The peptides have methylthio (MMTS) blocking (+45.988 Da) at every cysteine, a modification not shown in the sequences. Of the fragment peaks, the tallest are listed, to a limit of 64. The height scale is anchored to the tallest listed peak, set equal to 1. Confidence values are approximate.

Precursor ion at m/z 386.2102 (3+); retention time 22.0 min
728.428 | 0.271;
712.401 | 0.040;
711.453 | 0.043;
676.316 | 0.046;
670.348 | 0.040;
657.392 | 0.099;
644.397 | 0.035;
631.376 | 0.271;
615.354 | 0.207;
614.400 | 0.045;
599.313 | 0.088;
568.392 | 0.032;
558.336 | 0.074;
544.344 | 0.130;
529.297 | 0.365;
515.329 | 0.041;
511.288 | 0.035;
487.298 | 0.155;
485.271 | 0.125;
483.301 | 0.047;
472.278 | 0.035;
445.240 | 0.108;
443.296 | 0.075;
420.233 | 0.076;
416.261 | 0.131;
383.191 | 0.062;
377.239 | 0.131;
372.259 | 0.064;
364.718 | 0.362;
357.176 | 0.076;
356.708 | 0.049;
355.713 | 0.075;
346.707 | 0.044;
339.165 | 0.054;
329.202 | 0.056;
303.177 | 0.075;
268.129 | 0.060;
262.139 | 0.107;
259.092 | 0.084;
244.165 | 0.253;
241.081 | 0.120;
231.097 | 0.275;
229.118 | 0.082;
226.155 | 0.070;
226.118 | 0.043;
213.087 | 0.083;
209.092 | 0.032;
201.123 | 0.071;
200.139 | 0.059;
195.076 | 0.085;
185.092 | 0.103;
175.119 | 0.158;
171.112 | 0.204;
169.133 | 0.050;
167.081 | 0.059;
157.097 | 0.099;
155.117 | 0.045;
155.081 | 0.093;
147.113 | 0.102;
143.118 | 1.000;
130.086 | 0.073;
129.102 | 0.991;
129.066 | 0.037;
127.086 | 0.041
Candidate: AVEEPSTAKPK 99%
Formula: C50H85N13O18 | Matched intensity: 52% | Bond coverage: 8 of 10 | Specificity: one end was not made by the enzyme | Residues the ladder does not order: A1-V2
Explained peaks:
ion	m/z
y1	147.113
y2	244.165
y3	372.259
y4	443.296
y5	544.344
y6	631.376
y7	728.428
y7++	364.718
b2	171.112
y1-H2O	129.102
y1-NH3	130.086
y2-H2O	226.155
y7-H2O++	355.713
y8-H2O++	420.233
a2	143.118
internal PSTA	357.176
internal PSTAK	485.271

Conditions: The sample originates from Marchantia polymorpha. Proteins were digested with trypsin. Precursors were fragmented using HCD; instrument: Orbitrap Exploris 480.